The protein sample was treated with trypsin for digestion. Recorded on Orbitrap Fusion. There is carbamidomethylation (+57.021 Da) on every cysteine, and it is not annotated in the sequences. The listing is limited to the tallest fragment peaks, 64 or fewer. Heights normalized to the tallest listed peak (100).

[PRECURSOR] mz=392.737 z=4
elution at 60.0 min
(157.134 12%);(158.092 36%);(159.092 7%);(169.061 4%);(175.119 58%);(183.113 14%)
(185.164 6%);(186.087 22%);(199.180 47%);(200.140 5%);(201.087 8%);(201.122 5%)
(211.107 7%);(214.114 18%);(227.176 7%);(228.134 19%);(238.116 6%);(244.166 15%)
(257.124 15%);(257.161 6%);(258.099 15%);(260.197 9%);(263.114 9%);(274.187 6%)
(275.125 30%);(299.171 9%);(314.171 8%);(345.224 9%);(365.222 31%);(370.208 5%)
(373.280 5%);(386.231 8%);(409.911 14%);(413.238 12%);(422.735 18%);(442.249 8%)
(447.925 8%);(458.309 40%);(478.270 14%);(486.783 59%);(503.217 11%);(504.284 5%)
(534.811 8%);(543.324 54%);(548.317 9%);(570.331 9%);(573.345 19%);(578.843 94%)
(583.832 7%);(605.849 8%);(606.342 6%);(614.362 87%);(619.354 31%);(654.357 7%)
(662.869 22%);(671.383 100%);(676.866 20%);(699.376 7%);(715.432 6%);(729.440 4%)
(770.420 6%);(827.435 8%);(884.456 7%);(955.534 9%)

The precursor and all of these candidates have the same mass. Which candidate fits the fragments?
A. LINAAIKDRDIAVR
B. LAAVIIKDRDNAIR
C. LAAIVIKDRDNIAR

The answer is A.

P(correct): 0.99
Matched peaks: y1-NH3 = 158.092 | y1 = 175.119 | int. NA = 186.087 | a2 = 199.180 | int. IN-CO = 200.140 | b2 = 227.176 | int. IN = 228.134 | int. NAA = 257.124 | y2-NH3 = 257.161 | y2 = 274.187 | int. INA = 299.171 | y3 = 345.224 | y6^2 = 365.222 | int. INAA = 370.208 | y10^3 = 386.231 | y11^3 = 409.911 | y7^2 = 422.735 | y12^3 = 447.925 | y4 = 458.309 | y8-NH3^2 = 478.270 | y8^2 = 486.783 | y9-NH3^2 = 534.811 | y9^2 = 543.324 | y10-NH3^2 = 570.331 | y10^2 = 578.843 | y11-NH3^2 = 605.849 | y11^2 = 614.362 | y12-NH3^2 = 662.869 | y12^2 = 671.383 | y6 = 729.440 | y7-NH3 = 827.435 | y8-NH3 = 955.534